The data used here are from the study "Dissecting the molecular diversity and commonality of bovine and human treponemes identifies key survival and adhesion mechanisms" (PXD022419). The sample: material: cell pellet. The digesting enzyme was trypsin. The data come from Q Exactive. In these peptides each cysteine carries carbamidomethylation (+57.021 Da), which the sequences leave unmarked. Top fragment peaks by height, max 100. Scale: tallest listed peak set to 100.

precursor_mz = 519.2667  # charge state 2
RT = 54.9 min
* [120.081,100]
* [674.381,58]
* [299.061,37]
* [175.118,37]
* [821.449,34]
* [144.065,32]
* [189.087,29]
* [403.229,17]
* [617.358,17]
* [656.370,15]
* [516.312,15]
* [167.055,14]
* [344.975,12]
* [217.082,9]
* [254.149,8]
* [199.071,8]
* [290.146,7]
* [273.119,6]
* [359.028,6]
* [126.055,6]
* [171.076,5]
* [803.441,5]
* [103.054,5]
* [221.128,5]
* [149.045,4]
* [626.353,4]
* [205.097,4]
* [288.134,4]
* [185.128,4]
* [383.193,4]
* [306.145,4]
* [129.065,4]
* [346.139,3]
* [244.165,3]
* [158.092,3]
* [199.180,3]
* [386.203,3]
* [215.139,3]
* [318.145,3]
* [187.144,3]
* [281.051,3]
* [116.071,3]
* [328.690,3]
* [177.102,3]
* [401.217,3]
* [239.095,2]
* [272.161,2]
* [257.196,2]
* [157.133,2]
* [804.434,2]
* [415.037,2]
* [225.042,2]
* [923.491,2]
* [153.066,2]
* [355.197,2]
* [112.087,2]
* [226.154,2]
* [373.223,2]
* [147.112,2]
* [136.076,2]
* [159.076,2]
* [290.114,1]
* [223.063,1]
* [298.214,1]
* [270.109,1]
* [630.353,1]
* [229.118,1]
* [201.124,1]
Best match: DTFGTLIDR
Confidence: high
Modifications: none | Monoisotopic mass: 1036.5189 Da | Explained intensity: 68% | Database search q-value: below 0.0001 | Protein match: Efflux transporter, RND family, MFP subunit (HMPREF9195_01036, A0AA87NSP7) | Protein positions: 173-181 | Measured neutral mass: 1036.519 Da
Fragment matches: 175.118 is y1+; 290.146 is y2+; 403.229 is y3+; 516.312 is y4+; 617.358 is y5+; 674.381 is y6+; 821.449 is y7+; 217.082 is b2+; 158.092 is y1-NH3+; 273.119 is y2-NH3+; 386.203 is y3-NH3+; 656.370 is y6-H2O+; 328.690 is y6-H2O++; 803.441 is y7-H2O+; 199.071 is b2-H2O+; 346.139 is b3-H2O+; 189.087 is a2+; 159.076 is internal-GT; 177.102 is internal-FG-CO; 187.144 is internal-TL-CO; 201.124 is internal-ID-CO; 205.097 is internal-FG; 215.139 is internal-TL; 229.118 is internal-ID; 254.149 is internal-GTL-H2O; 272.161 is internal-GTL; 288.134 is internal-TFG-H2O; 306.145 is internal-TFG; 112.087 is imm. R-NH3; 120.081 is imm. F